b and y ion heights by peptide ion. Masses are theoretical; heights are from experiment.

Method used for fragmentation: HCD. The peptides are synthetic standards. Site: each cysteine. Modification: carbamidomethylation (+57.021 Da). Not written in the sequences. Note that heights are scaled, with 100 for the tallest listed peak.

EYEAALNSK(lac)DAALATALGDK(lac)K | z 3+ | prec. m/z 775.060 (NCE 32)
```text
147.113 ... 24 <y1>
293.113 ... 25 <b2>
347.229 ... 52 <y2>
402.727 ... 2 <y7 2+>
422.156 ... 5 <b3>
493.193 ... 4 <b4>
519.277 ... 71 <y4>
530.306 ... 14 <y10 2+>
564.230 ... 12 <b5>
597.270 ... 11 <b10 2+>
632.361 ... 37 <y5>
668.307 ... 14 <b12 2+>
677.314 ... 8 <b6>
703.398 ... 18 <y6>
804.446 ... 42 <y7>
875.483 ... 36 <y8>
988.567 ... 24 <y9>
1059.604 ... 100 <y10>
1078.505 ... 1 <b9>
1097.566 ... 1 <y20 2+>
1130.642 ... 6 <y11>
1193.532 ... 1 <b10>
1245.668 ... 4 <y12>
1264.569 ... 1 <b11>
1335.606 ... 5 <b12>
```

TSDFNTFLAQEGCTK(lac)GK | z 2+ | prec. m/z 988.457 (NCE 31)
```text
147.113 ... 83 <y1>
189.087 ... 27 <b2>
204.134 ... 93 <y2>
304.114 ... 93 <b3>
404.250 ... 95 <y3>
451.182 ... 38 <b4>
505.298 ... 100 <y4>
565.225 ... 36 <b5>
655.824 ... 2 <y11 2+>
666.273 ... 67 <b6>
722.350 ... 51 <y6>
813.341 ... 33 <b7>
886.893 ... 8 <b15 2+>
926.425 ... 16 <b8>
997.463 ... 15 <b9>
1050.488 ... 6 <y9>
1254.564 ... 10 <b11>
1672.800 ... 4 <y14>
```

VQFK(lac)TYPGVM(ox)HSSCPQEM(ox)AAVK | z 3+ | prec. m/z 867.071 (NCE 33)
```text
147.113 ... 21 <y1>
228.134 ... 96 <b2>
246.181 ... 13 <y2>
317.218 ... 17 <y3>
375.203 ... 22 <b3>
388.255 ... 14 <y4>
535.291 ... 8 <y5>
889.445 ... 100 <y8>
```

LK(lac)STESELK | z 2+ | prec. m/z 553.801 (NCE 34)
```text
147.113 ... 21 <y1>
260.197 ... 17 <y2>
314.207 ... 21 <b2>
389.239 ... 3 <y3>
401.239 ... 6 <b3>
476.271 ... 12 <y4>
497.259 ... 5 <y8 2+>
605.314 ... 7 <y5>
706.362 ... 15 <y6>
793.394 ... 100 <y7>
847.404 ... 1 <b7>
993.510 ... 27 <y8>
```

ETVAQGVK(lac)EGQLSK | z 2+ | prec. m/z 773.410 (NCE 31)
```text
147.113 ... 15 <y1>
231.098 ... 30 <b2>
234.145 ... 29 <y2>
330.166 ... 31 <b3>
347.229 ... 16 <y3>
401.203 ... 17 <b4>
431.237 ... 6 <y7 2+>
475.287 ... 6 <y4>
480.772 ... 3 <y8 2+>
509.282 ... 2 <y9 2+>
529.262 ... 7 <b5>
532.309 ... 35 <y5>
573.312 ... 5 <y10 2+>
586.283 ... 3 <b6>
608.830 ... 6 <y11 2+>
658.364 ... 1 <y12 2+>
661.352 ... 31 <y6>
685.352 ... 4 <b7>
861.468 ... 45 <y7>
960.536 ... 12 <y8>
1017.557 ... 100 <y9>
1145.616 ... 21 <y10>
1216.653 ... 33 <y11>
1315.722 ... 4 <y12>
```

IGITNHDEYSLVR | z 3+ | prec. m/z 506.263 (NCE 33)
```text
171.113 ... 27 <b2>
175.119 ... 36 <y1>
274.187 ... 8 <y2>
284.197 ... 1 <b3>
376.190 ... 1 <b7 2+>
385.245 ... 1 <b4>
387.271 ... 8 <y3>
474.303 ... 22 <y4>
509.751 ... 60 <y8 2+>
566.773 ... 24 <y9 2+>
617.297 ... 51 <y10 2+>
636.346 ... 1 <b6>
637.367 ... 41 <y5>
671.836 ... 1 <b12 2+>
673.839 ... 18 <y11 2+>
702.349 ... 100 <y12 2+>
751.373 ... 1 <b7>
766.409 ... 39 <y6>
880.416 ... 2 <b8>
881.436 ... 83 <y7>
1018.495 ... 39 <y8>
1043.479 ... 1 <b9>
1130.511 ... 2 <b10>
1132.538 ... 20 <y9>
1233.586 ... 14 <y10>
```

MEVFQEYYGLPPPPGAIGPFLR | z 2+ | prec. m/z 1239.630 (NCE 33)
```text
175.119 ... 10 <y1>
261.090 ... 10 <b2>
360.159 ... 10 <b3>
532.324 ... 3 <y4>
561.327 ... 2 <y11 2+>
589.346 ... 10 <y5>
830.488 ... 3 <y8>
1024.594 ... 7 <y10>
1121.647 ... 11 <y11>
1218.699 ... 100 <y12>
1388.805 ... 8 <y14>
1551.868 ... 2 <y15>
1714.932 ... 3 <y16>
```

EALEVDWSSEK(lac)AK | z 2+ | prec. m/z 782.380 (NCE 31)
```text
147.113 ... 12 <y1>
201.087 ... 90 <b2>
218.150 ... 13 <y2>
314.171 ... 43 <b3>
418.266 ... 25 <y3>
443.214 ... 33 <b4>
454.230 ... 2 <y7 2+>
511.743 ... 1 <y8 2+>
542.282 ... 5 <b5>
547.309 ... 8 <y4>
561.277 ... 1 <y9 2+>
634.341 ... 26 <y5>
657.309 ... 2 <b6>
673.809 ... 1 <b11 2+>
709.328 ... 1 <b12 2+>
721.373 ... 53 <y6>
843.388 ... 1 <b7>
907.452 ... 49 <y7>
1022.479 ... 100 <y8>
1121.547 ... 73 <y9>
1250.590 ... 31 <y10>
1363.674 ... 4 <y11>
```

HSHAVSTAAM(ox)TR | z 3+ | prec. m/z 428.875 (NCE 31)
```text
113.053 ... 5 <b2 2+>
175.119 ... 36 <y1>
181.582 ... 22 <b3 2+>
212.105 ... 2 <y3 2+>
217.101 ... 68 <b4 2+>
225.098 ... 23 <b2>
247.623 ... 9 <y4 2+>
266.635 ... 69 <b5 2+>
276.167 ... 11 <y2>
283.142 ... 5 <y5 2+>
310.151 ... 31 <b6 2+>
360.675 ... 6 <b7 2+>
362.157 ... 45 <b3>
377.182 ... 3 <y7 2+>
423.202 ... 19 <y3>
431.712 ... 1 <b9 2+>
433.194 ... 100 <b4>
494.239 ... 67 <y4>
530.764 ... 2 <y10 2+>
532.263 ... 11 <b5>
565.276 ... 78 <y5>
619.295 ... 4 <b6>
666.324 ... 28 <y6>
753.356 ... 61 <y7>
791.379 ... 1 <b8>
```

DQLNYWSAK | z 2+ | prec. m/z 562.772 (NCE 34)
```text
147.113 ... 56 <y1>
218.150 ... 14 <y2>
244.093 ... 100 <b2>
246.134 ... 4 <y4 2+>
305.182 ... 60 <y3>
357.177 ... 9 <b3>
441.229 ... 7 <y7 2+>
491.261 ... 47 <y4>
634.283 ... 4 <b5>
654.325 ... 38 <y5>
768.367 ... 63 <y6>
881.452 ... 72 <y7>
```

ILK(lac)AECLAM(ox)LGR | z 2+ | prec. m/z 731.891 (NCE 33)
```text
175.119 ... 100 <y1>
227.175 ... 49 <b2>
232.140 ... 29 <y2>
345.224 ... 19 <y3>
427.292 ... 92 <b3>
563.297 ... 32 <y5>
676.381 ... 18 <y6>
```

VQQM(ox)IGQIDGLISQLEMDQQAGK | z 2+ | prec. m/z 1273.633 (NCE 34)
```text
228.134 ... 66 <b2>
275.171 ... 33 <y3>
356.193 ... 100 <b3>
403.230 ... 40 <y4>
503.228 ... 74 <b4>
531.289 ... 60 <y5>
646.315 ... 55 <y6>
777.356 ... 68 <y7>
1234.573 ... 47 <y11>
```

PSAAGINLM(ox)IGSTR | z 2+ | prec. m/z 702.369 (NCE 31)
```text
175.119 ... 40 <y1>
185.092 ... 69 <b2>
256.129 ... 100 <b3>
276.167 ... 17 <y2>
327.166 ... 50 <b4>
363.199 ... 9 <y3>
384.188 ... 35 <b5>
420.220 ... 50 <y4>
454.237 ... 6 <y8 2+>
497.272 ... 23 <b6>
510.779 ... 1 <y9 2+>
533.304 ... 35 <y5>
539.290 ... 1 <y10 2+>
574.808 ... 4 <y11 2+>
610.327 ... 7 <y12 2+>
611.315 ... 11 <b7>
680.340 ... 37 <y6>
724.399 ... 7 <b8>
793.424 ... 32 <y7>
871.434 ... 6 <b9>
907.467 ... 81 <y8>
984.518 ... 4 <b10>
1020.551 ... 21 <y9>
1041.540 ... 1 <b11>
1077.572 ... 67 <y10>
1148.609 ... 40 <y11>
1219.646 ... 30 <y12>
1306.678 ... 29 <y13>
```

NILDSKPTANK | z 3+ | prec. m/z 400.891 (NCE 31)
```text
147.113 ... 21 <y1>
228.134 ... 32 <b2>
261.156 ... 9 <y2>
265.650 ... 19 <y5 2+>
329.698 ... 3 <y6 2+>
332.193 ... 8 <y3>
336.190 ... 2 <b6 2+>
341.218 ... 4 <b3>
373.214 ... 43 <y7 2+>
430.727 ... 49 <y8 2+>
433.241 ... 7 <y4>
456.245 ... 1 <b4>
470.759 ... 1 <b9 2+>
487.269 ... 100 <y9 2+>
530.293 ... 91 <y5>
543.277 ... 2 <b5>
543.811 ... 3 <y10 2+>
658.388 ... 6 <y6>
745.420 ... 20 <y7>
860.447 ... 16 <y8>
973.531 ... 1 <y9>
```